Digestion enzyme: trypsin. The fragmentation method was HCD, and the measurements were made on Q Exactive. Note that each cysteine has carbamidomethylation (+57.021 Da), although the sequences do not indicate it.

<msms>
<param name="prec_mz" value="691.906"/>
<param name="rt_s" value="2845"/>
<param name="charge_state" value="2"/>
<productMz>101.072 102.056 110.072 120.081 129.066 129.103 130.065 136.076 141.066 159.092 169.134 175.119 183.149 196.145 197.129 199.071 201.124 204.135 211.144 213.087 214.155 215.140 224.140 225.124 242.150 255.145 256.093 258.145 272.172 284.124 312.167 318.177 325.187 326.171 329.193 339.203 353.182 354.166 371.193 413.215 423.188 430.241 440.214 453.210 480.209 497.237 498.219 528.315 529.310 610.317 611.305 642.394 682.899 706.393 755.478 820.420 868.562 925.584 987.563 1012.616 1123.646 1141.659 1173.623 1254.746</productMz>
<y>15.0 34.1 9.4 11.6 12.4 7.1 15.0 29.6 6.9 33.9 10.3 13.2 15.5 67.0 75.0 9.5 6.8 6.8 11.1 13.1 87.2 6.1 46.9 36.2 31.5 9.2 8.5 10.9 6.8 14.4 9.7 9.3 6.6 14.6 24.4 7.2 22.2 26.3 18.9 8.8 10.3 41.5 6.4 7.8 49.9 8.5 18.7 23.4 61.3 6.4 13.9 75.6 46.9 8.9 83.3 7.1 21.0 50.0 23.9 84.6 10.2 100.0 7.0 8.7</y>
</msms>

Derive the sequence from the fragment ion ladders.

Precursor at m/z 691.906 and 2+, hence neutral mass 1381.797 Da.

y ions: C-terminus first, starting mass water plus a proton (19.018):
y1 175.119: +156.101 = R
y2 272.172: +97.053 = P
y3 329.193: +57.021 = G
y4 430.241: +101.048 = T
y5 529.310: +99.069 = V
y6 642.394: +113.084 = L/I
y7 755.478: +113.084 = L/I
y8 868.562: +113.084 = L/I
y9 925.584: +57.022 = G
y10 1012.616: +87.032 = S
y11 1141.659: +129.043 = E
y12 1254.746: +113.087 = L/I
What is left from the last y ion to MH+: 128.06 = Q

b ions: N-terminus first, starting mass one proton (1.007):
b2 242.150: +241.143 = a gap that could be L/I + Q
b3 371.193: +129.043 = E

The spectrum matches QLESGLLLVTGPR, whose calculated mass is 1381.793 Da. The masses do not tell L from I, so that choice is not read from the ladders.

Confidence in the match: almost certain
Matched peaks: {"y11": 1141.659, "a2": 214.155, "y10": 1012.616, "y7": 755.478, "y6": 642.394, "y5": 529.310, "y9": 925.584, "b2-H2O": 224.140, "precursor-H2O^2+": 682.899, "y4": 430.241, "b2-NH3": 225.124, "immonium E": 102.056, "b2": 242.150, "b3-NH3": 354.166, "y3": 329.193, "b3-H2O": 353.182, "y8": 868.562, "b3": 371.193, "b5-NH3": 498.219, "a1": 101.072, "b6-NH3": 611.305, "y1": 175.119, "int SGL": 258.145, "y11-H2O": 1123.646, "y3-NH3": 312.167, "y2-NH3": 255.145, "y4-NH3": 413.215, "y12": 1254.746, "b5-H2O": 497.237, "y2": 272.172, "int VT": 201.124, "b4-H2O": 440.214, "b6-H2O": 610.317}